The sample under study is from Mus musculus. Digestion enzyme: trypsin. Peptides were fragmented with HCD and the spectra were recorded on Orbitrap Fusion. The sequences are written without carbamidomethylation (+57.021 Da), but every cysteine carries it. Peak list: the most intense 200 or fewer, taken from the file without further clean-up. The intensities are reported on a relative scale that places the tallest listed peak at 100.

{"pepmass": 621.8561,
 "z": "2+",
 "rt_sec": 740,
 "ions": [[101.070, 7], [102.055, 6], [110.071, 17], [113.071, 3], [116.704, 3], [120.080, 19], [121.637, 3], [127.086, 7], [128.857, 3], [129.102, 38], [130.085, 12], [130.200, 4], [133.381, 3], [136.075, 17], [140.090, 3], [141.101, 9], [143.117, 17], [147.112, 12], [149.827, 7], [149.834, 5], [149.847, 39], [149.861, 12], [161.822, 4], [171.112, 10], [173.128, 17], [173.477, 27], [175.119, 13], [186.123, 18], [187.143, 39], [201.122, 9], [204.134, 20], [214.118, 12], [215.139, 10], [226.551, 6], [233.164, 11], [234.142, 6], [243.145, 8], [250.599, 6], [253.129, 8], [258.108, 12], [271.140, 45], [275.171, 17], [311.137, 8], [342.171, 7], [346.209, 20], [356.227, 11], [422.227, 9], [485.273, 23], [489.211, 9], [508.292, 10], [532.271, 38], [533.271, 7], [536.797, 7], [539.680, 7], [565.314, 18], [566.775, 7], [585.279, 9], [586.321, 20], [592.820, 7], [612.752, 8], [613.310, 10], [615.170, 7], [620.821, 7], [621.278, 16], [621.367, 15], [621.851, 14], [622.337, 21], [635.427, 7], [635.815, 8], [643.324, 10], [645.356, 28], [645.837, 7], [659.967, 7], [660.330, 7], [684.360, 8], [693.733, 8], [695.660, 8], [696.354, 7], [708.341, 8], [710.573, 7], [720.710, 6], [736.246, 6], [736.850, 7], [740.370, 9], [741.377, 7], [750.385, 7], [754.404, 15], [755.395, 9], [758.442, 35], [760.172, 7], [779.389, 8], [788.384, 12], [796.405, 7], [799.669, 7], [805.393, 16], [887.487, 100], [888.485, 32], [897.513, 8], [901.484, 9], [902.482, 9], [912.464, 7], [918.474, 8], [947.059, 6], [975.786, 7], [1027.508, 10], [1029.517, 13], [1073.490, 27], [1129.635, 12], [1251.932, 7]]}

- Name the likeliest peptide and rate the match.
  LK(+114.04)ELIGEAAGK
Confidence: 99%

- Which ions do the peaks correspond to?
  immonium E 102.055
y1-H2O 129.102
y1-NH3 130.085
y1 147.112
y2-H2O 186.123
y2 204.134
internal GEA 258.108
y3 275.171
y4 346.209
b2 356.227
b3 485.273
y6 532.271
y6 isotope 533.271
y10++ 565.314
prec++ 621.851
y7 645.356
y8 758.442
y9 887.487
y9 isotope 888.485
b7 897.513
y10 1129.635

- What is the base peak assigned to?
  The peak at m/z 887.487 belongs to y9, i.e. the last 9 residues (ELIGEAAGK), charge 1+.